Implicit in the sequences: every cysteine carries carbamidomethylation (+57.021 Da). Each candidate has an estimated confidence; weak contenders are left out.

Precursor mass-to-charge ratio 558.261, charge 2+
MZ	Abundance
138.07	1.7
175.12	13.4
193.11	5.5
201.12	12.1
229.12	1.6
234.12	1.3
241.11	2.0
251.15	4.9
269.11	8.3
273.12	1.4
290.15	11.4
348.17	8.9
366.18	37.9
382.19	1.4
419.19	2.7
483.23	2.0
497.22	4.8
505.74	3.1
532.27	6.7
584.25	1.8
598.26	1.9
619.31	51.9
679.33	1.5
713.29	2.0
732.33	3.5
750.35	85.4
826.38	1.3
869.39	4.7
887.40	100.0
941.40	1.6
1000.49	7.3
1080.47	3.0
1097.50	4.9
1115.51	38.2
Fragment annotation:
175.12  y1
290.15  y2
419.19  y3
532.27  y4
619.31  y5
750.35  y6
887.40  y7
1000.49  y8
229.12  b2
366.18  b3
497.22  b4
584.25  b5
826.38  b7
941.40  b8
273.12  y2-NH3
869.39  y7-H2O
348.17  b3-H2O
679.33  b6-H2O
201.12  a2
1115.51  precursor
241.11  int HM-CO
251.15  int LH
269.11  int HM
382.19  int LHM
Potential peptides:
1. DLHMSLEDR	99%
Formula: C45H74N14O17S
Monoisotopic mass: 1114.5077 Da
Bond coverage: 8 of 8
Neutral mass: 1114.507 Da

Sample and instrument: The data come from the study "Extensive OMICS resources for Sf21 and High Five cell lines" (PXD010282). Species listed for the study: Spodoptera frugiperda and Trichoplusia ni. Conditions of this sample: strain: High Five; material: cells; extract: tryptic peptides, high pH reversed-phase prefractionated; method: MaxQuant Andromeda peak list, HCD FTMS. The digestion used trypsin. Charge deconvolution was applied to those fragments whose charge was readable.